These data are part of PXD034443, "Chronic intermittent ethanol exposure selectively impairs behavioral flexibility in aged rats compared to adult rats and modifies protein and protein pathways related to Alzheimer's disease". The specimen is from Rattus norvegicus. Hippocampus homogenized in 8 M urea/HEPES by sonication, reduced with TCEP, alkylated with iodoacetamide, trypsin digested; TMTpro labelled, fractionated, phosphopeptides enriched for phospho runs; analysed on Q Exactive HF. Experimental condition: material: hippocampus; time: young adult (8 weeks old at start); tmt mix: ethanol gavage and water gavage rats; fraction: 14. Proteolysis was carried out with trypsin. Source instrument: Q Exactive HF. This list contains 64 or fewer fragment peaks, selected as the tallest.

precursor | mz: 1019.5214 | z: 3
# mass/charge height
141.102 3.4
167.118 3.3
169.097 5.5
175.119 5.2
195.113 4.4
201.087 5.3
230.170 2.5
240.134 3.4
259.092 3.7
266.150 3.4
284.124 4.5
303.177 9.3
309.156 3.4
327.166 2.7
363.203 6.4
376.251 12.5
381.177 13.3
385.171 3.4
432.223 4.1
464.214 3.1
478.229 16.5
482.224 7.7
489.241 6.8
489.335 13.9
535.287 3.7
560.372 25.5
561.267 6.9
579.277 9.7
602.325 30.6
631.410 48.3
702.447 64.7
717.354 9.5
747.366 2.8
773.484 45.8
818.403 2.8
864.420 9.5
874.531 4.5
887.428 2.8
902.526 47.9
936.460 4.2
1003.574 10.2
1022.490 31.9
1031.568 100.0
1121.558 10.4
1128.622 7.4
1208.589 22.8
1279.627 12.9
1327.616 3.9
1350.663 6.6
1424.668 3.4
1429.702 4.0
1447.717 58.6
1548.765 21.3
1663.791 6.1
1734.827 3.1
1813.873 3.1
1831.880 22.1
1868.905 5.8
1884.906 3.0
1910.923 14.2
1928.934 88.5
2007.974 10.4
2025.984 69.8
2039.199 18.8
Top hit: [TMTpro]-ALAAAAEEPPPADTPAASVSAFDLGEQR [99%]
Mods: a TMTpro tag on the N-terminus; Formula: C127[13C]7H211N33[15N]2O46; Error: +0.0 ppm; Matched intensity: 93%; Protein's organism: Rattus norvegicus; Measured neutral mass: 3055.542 Da
Interpreted peaks: 1031.57 [b_8] | 1928.93 [y_19] | 2025.98 [y_20] | 702.45 [b_5] | 1447.72 [y_14] | 631.41 [b_4] | 902.53 [b_7] | 773.48 [b_6] | 1022.49 [y_9] | 602.33 [y_5] | 560.37 [b_3] | 1208.59 [y_11] | 1831.88 [y_18] | 1548.77 [y_15] | 478.23 [internal-PPPAD] | 1910.92 [y_19-18] | 489.34 [b_2] | 381.18 [internal-PPAD] | 1279.63 [y_12] | 376.25 [b_1] | 1121.56 [y_10] | 2007.97 [y_20-18] | 1003.57 [a_8] | 579.28 [internal-PPPADT] | 864.42 [y_7] | 717.35 [y_6] | 303.18 [y_2] | 482.22 [internal-PPADT] | 1128.62 [b_9] | 489.24 [y_4] | 1350.66 [y_13] | 363.20 [internal-PPPA] | 1663.79 [y_16] | 169.10 [internal-PA] | 201.09 [internal-AE] | 175.12 [y_1] | 284.12 [internal-PAD] | 874.53 [a_7] | 195.11 [internal-PP] | 432.22 [y_3] | 1429.70 [y_14-18] | 259.09 [internal-EE] | 141.10 [internal-PA-28] | 240.13 [internal-PAA] | 385.17 [internal-PADT] | 266.15 [internal-PPA] | 167.12 [internal-PP-28] | 1813.87 [y_18-18] | 1734.83 [y_17] | 327.17 [internal-PAAS]